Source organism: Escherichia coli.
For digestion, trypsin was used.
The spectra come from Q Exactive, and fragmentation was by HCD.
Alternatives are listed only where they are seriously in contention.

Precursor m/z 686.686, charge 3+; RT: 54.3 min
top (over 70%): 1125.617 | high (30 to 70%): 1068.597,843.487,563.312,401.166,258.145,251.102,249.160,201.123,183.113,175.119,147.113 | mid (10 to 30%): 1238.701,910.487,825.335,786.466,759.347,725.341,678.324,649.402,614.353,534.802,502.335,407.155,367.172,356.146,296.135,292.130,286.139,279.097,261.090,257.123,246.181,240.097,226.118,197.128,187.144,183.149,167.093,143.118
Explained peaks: 175.12: y1 +R | 502.34: y4 +TLL | 649.40: y5 +F | 786.47: y6 +H | 843.49: y7 +G | 1068.60: y9 +PQ | 534.80: y9^2 | 1125.62: y10 +G | 563.31: y10^2 | 1238.70: y11 +I | 286.14: b2 +[Carbamidomethyl]-VE | 401.17: b3 +D | 258.15: a2 | 226.12: int(PQ) | 251.10: int(DY-CO) | 257.12: int(QQ) | 279.10: int(DY) | 292.13: int(YQ) | 407.16: int(DYQ)
Best match: [Carbamidomethyl]-VEDYQQIGPQGHFTLLR [70%]
Neutral mass: 2057.036 Da